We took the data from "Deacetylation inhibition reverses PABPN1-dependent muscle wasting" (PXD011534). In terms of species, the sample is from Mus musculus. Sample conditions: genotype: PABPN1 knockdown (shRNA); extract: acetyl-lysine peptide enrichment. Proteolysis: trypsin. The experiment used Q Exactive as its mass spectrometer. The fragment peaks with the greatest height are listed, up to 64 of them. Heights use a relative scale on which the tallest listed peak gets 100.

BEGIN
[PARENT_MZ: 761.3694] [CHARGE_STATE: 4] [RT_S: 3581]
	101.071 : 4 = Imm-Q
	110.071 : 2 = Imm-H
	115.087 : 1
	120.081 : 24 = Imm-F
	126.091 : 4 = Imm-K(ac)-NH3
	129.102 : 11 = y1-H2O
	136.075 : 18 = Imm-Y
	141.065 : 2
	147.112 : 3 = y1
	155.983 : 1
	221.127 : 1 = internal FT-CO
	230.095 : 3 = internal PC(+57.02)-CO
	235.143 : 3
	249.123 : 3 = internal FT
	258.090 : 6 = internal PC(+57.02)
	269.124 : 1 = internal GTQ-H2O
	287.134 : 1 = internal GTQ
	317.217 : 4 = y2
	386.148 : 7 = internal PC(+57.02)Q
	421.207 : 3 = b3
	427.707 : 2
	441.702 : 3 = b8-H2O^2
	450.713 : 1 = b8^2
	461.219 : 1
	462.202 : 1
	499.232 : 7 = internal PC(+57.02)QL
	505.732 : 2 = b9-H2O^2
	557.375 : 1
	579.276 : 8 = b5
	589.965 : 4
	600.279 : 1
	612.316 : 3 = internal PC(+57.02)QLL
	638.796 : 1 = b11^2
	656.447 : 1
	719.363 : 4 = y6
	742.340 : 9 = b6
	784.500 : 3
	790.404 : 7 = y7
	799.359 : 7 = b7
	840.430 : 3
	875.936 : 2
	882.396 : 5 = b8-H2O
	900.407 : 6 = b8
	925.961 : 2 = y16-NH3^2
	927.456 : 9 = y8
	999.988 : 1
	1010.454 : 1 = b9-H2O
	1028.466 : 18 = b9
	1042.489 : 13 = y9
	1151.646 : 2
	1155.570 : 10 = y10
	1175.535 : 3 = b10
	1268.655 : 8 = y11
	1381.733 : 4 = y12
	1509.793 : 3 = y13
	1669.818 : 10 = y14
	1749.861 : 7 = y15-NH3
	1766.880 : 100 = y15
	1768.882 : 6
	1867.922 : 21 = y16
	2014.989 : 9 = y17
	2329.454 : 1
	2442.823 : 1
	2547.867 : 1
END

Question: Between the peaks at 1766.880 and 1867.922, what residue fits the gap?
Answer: Observed 101.042, residue mass 101.048, matched to threonine (T).

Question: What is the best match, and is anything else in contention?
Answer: KYESAYGTQFTPC(+57.02)QLLLDHANNSSK(+42.01)K, almost certain, 99%

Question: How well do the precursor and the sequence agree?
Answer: The error is -2.2 ppm relative to the theoretical m/z of 761.3711.

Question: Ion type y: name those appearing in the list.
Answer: y1, y2, y6, y7, y8, y9, y10, y11, y12, y13, y14, y15, y16 and y17.

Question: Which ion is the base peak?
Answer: At m/z 1766.880: y15, corresponding to the last 15 residues (PCQLLLDHANNSSKK), charge 1+.